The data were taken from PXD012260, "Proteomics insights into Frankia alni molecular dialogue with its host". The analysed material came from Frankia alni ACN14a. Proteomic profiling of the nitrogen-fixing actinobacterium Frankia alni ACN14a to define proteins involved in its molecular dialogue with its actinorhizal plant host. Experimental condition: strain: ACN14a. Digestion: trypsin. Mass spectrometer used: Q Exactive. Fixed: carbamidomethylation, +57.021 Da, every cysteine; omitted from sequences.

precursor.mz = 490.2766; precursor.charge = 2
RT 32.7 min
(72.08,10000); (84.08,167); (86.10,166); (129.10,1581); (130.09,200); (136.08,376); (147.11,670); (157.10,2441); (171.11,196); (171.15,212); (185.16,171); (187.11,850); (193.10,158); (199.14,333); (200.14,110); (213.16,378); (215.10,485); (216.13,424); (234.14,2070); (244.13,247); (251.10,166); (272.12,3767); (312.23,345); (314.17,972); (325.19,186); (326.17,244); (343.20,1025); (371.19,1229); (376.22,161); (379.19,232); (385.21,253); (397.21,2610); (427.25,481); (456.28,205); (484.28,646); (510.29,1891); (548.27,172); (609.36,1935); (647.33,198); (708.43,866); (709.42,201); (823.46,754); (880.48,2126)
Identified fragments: imm. V = 72.08, b3+ = 272.12, y3+ = 397.21, b2+ = 157.10, y8+ = 880.48, y2+ = 234.14, y5+ = 609.36, y4+ = 510.29, a2+ = 129.10, b4+ = 371.19, a4+ = 343.20, internal-DVV = 314.17, y6+ = 708.43, internal-DV-CO = 187.11, y7+ = 823.46, y1+ = 147.11, internal-DV = 215.10, internal-DVVL = 427.25, y2-H2O+ = 216.13, internal-VL = 213.16, imm. Y = 136.08, internal-VVL = 312.23, internal-VV = 199.14, a3+ = 244.13, y3-H2O+ = 379.19, internal-VV-CO = 171.15, y1-NH3+ = 130.09, internal-VL-CO = 185.16, imm. K-NH3 = 84.08, imm. L/I = 86.10, internal-YS = 251.10, internal-VLY = 376.22
Possible sequences:
- VGDVVLYSK, 99%
PTMs: none; Formula: C45H74N10O14; Calculated monoisotopic mass: 978.5386 Da; Error: +0.1 ppm; Matched intensity: 94%; Bonds covered: 8 of 8; Protein match: Co-chaperonin GroES (groS, Q0RRM0); Species: Frankia alni; Residues the ladder does not order: none